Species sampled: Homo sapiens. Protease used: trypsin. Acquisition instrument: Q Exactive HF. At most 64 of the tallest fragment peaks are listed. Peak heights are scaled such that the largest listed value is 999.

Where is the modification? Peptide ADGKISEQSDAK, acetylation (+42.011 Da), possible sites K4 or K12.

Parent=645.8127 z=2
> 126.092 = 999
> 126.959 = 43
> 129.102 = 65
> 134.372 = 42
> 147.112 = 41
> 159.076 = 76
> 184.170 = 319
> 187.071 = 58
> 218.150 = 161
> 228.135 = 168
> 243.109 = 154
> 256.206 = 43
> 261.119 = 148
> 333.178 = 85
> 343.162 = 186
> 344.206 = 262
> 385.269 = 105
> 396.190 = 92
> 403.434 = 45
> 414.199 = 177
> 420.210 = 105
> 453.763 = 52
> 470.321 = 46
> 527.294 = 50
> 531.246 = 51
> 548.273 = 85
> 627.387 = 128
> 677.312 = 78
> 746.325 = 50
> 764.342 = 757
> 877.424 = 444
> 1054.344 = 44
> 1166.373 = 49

It is K4, and not K12, that fits b4 at 414.199, y7 at 764.342 and y8 at 877.424. ADGK(+42.01)ISEQSDAK, with K4 as the site.

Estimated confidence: high
Interpreted peaks:
- 126.092: imm(K(ac)-NH3)
- 129.102: y1-H2O
- 147.112: y1
- 159.076: a2
- 187.071: b2
- 218.150: y2
- 228.135: int(GK(+42.01))
- 333.178: y3
- 343.162: int(DGK(+42.01))
- 396.190: b4-H2O
- 414.199: b4
- 420.210: y4
- 531.246: y5-NH3
- 548.273: y5
- 677.312: y6
- 746.325: y7-H2O
- 764.342: y7
- 877.424: y8